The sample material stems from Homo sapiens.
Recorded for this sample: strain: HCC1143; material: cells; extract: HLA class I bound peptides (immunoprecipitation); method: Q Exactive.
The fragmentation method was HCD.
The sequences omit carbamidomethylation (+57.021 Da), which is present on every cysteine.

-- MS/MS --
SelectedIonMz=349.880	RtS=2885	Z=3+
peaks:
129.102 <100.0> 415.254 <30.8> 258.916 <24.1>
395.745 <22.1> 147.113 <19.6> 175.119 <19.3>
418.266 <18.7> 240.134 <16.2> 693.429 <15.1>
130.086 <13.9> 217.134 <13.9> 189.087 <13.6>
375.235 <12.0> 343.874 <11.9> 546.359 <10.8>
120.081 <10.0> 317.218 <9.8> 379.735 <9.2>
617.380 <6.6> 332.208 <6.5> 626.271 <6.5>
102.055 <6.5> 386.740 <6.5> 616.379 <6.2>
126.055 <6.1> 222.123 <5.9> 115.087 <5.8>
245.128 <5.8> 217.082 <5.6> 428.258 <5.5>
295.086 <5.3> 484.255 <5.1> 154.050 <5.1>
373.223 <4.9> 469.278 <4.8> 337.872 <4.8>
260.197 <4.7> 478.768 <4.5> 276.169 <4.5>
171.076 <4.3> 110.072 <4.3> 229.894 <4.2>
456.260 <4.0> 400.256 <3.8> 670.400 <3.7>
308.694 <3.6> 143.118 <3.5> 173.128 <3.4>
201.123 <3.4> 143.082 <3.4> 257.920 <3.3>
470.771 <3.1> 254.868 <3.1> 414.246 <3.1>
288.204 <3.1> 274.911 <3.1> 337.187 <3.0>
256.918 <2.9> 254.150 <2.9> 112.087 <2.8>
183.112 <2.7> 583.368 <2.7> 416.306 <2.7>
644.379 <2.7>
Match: EKPFKTGLK
Estimated confidence: 0.99
Other candidates: -
Modifications: none
Formula: C49H82N12O13
Theoretical neutral mass: 1046.6124 Da
Share of listed intensity explained: 51%
Backbone bonds with an ion: 7 of 8
Observed mass: 1046.618 Da
Residues whose order the peaks leave open: E1-K2
Explained peaks:
y1-H2O 129.102
y7++ 395.745
y1 147.113
y4 418.266
b2-H2O 240.134
y6 693.429
y1-NH3 130.086
parent-H2O+++ 343.874
y5 546.359
imm. F 120.081
y3 317.218
a1 102.055
y7-H2O++ 386.740
b4-H2O 484.255
KPF internal 373.223
y2 260.197
y4-H2O 400.256
y4-NH3++ 201.123
b3-H2O 337.187
PFKTGL internal 644.379